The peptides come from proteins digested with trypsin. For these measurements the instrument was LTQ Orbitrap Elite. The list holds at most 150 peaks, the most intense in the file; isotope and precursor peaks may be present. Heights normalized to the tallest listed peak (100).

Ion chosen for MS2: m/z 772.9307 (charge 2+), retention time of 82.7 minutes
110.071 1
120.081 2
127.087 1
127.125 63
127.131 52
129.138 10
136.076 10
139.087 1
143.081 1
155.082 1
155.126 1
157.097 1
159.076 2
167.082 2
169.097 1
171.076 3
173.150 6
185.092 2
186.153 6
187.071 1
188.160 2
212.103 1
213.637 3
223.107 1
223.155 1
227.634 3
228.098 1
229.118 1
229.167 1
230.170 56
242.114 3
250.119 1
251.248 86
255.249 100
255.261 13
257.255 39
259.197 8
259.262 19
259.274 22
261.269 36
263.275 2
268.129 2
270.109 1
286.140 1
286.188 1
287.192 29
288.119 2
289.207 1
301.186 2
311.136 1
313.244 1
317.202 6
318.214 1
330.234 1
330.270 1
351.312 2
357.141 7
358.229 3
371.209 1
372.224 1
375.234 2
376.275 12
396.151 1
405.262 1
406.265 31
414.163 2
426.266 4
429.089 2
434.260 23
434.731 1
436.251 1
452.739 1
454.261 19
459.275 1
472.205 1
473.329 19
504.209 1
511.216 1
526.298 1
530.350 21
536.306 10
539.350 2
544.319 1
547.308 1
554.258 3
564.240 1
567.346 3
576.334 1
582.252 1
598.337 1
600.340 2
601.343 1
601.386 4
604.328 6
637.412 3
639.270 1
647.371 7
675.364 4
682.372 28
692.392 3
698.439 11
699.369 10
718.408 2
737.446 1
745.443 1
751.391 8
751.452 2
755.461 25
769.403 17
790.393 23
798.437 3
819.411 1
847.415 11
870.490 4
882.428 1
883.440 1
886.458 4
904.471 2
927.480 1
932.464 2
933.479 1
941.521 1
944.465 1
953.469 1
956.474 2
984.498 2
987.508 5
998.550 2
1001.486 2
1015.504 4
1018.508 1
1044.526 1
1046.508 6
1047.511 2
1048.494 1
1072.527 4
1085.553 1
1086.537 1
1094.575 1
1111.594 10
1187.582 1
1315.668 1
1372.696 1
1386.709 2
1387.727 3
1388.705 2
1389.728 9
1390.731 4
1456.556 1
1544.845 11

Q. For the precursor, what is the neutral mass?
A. From (m/z − 1.00728) × 2 we get 1543.847 Da.

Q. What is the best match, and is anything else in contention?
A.
#1 [+229.1629]-GFP[+15.9949]GADGPAGPK[+229.1629] (confidence 0.90)

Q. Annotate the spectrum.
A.
376.275 y(1)
473.329 y(2)
530.350 y(3)
601.386 y(4)
698.439 y(5)
755.461 y(6)
870.490 y(7)
941.521 y(8)
998.550 y(9)
1111.594 y(10)
287.192 b(1)
434.260 b(2)
547.308 b(3)
604.328 b(4)
675.364 b(5)
790.393 b(6)
847.415 b(7)
944.465 b(8)
1015.504 b(9)
1072.527 b(10)
1094.575 y(10)-NH3
259.197 a(1)
406.265 a(2)
576.334 a(4)
647.371 a(5)
987.508 a(9)
1044.526 a(10)
1544.845 p
242.114 P[+15.9949]GA internal
270.109 DGP internal
357.141 P[+15.9949]GAD internal
414.163 P[+15.9949]GADG internal
511.216 P[+15.9949]GADGP internal
120.081 immonium F
230.170 intact tag
127.125 reporter ion
127.131 reporter ion
129.138 reporter ion

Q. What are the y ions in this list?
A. y1, y2, y3, y4, y5, y6, y7, y8, y9 and y10.